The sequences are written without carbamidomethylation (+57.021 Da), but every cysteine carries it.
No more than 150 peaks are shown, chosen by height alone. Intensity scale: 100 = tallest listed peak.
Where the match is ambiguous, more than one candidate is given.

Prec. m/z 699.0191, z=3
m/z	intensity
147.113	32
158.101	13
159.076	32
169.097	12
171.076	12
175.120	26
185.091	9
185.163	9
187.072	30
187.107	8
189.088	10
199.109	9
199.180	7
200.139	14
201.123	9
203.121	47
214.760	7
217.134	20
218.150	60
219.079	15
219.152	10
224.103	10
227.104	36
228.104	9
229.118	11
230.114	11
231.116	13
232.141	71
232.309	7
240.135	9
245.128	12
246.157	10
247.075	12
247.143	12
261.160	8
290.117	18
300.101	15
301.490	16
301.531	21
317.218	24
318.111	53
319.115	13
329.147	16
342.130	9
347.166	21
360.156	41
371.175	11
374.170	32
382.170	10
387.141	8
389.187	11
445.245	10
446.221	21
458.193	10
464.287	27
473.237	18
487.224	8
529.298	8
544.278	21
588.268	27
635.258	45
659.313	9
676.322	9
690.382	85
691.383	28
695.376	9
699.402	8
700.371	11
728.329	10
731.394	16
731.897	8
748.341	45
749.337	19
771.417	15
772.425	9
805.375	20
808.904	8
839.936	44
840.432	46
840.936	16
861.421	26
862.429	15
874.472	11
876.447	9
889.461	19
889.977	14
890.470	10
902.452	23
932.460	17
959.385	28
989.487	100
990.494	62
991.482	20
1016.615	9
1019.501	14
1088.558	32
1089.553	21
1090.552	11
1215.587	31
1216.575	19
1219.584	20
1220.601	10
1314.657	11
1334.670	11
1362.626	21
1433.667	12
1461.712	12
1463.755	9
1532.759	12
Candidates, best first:
#1 ADMVSMARPFLADPEFVAK [0.99]
PTMs: none; Elemental formula: C94H147N23O27S2; Explained intensity: 36%; Protein: NADPH-dependent 2,4-dienoyl-CoA reductase (OGH68_19155, A0ABY6I8Q9); Location: 317-335; Taxon: Streptomyces peucetius; Residues whose order the peaks leave open: A1-D2, S5-M6, R8-L11, A12-D13, P14-E15
Peak assignments: 147.113 -> y1, 218.150 -> y2, 317.218 -> y3, 464.287 -> y4, 690.382 -> y6, 876.447 -> y8, 695.376 -> y12++, 839.936 -> y15++, 889.461 -> y16++, 187.072 -> b2, 318.111 -> b3, 635.258 -> b6, 1219.584 -> b11, 200.139 -> y2-H2O, 201.123 -> y2-NH3, 300.101 -> b3-H2O, 159.076 -> a2, 290.117 -> a3, 342.130 -> int DPE, 374.170 -> int PEF, 389.187 -> int VSMA, 446.221 -> int SMAR, 473.237 -> int PEFV, 544.278 -> int PFLAD, 219.152 -> y2 M+1, 319.115 -> b3 M+1, 691.383 -> y6 M+1, 840.432 -> y15++ M+1, 840.936 -> y15++ M+2

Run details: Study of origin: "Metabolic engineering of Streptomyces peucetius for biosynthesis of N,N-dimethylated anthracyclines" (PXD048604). The sample was obtained from Streptomyces peucetius subsp. caesius. For digestion, trypsin was used. Note that the data were acquired on Q Exactive HF with HCD fragmentation.